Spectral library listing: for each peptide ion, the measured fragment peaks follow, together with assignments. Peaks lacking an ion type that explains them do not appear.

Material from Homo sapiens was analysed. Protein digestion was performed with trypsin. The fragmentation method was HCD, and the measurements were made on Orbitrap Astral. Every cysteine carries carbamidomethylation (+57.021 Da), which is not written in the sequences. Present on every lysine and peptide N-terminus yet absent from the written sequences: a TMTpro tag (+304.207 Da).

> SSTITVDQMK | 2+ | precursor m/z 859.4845
434.293, int 24 [y1-NH3]; 451.322, int 33 [y1]; 479.278, int 29 [b2]; 552.329, int 24 [a3]; 693.403, int 100 [b4]
710.414, int 19 [y3]; 825.455, int 20 [y4]; 875.508, int 38 [b6-H2O]; 1008.558, int 27 [b7]; 1025.556, int 43 [y6]
1138.652, int 19 [y7]; 1239.698, int 51 [y8]
ID confidence: very strong, 99%

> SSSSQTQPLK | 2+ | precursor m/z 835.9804
305.212, int 85 [whole tag]; 451.321, int 38 [y1]; 564.407, int 59 [y2]; 566.321, int 55 [b3]; 625.346, int 59 [a4]
653.339, int 32 [b4]; 753.402, int 20 [a5]; 763.393, int 28 [b5-H2O]; 781.399, int 100 [b5]; 789.513, int 55 [y4]
864.450, int 60 [b6-H2O]; 882.441, int 72 [b6]; 1010.509, int 24 [b7]
ID confidence: very strong, 99%